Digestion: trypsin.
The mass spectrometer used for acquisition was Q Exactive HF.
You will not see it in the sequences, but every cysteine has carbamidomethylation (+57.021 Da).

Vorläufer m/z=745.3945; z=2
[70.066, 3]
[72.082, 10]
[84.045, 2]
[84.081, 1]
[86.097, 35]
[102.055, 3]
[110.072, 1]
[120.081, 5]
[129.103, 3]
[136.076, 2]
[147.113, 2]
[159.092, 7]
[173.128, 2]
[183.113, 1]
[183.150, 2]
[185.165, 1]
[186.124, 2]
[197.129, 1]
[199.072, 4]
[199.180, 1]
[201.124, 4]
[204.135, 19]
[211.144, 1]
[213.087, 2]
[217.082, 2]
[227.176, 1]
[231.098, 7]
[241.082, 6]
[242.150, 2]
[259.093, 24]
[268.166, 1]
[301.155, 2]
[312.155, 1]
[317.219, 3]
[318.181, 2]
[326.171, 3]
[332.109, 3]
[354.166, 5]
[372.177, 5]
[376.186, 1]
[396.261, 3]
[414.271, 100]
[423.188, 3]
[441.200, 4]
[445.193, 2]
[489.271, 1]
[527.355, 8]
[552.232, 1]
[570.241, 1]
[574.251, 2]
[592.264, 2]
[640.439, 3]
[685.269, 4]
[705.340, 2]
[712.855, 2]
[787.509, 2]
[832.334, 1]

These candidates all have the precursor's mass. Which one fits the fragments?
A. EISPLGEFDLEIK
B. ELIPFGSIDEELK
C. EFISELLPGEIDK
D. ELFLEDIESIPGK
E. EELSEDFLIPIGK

Candidate E, EELSEDFLIPIGK.

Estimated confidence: high
Explained peaks: 70.066 imm P; 84.045 imm E-H2O; 84.081 imm K-NH3; 86.097 imm L/I; 102.055 a(1); 120.081 imm F; 129.103 y(1)-H2O; 147.113 y(1); 173.128 internal LS-CO; 183.113 internal LS-H2O; 183.150 internal IP-CO; 186.124 y(2)-H2O; 199.072 internal SE-H2O; 199.180 internal LI-CO; 201.124 internal LS; 204.135 y(2); 211.144 internal IP; 217.082 internal SE; 227.176 internal LI; 231.098 a(2); 241.082 b(2)-H2O; 259.093 b(2); 268.166 internal PIG; 317.219 y(3); 332.109 internal SED; 354.166 b(3)-H2O; 372.177 b(3); 376.186 internal DFL; 396.261 y(4)-H2O; 414.271 y(4); 441.200 b(4)-H2O; 445.193 internal LSED; 489.271 internal DFLI; 527.355 y(5); 570.241 b(5)-H2O; 640.439 y(6); 685.269 b(6)-H2O; 787.509 y(7); 832.334 b(7)-H2O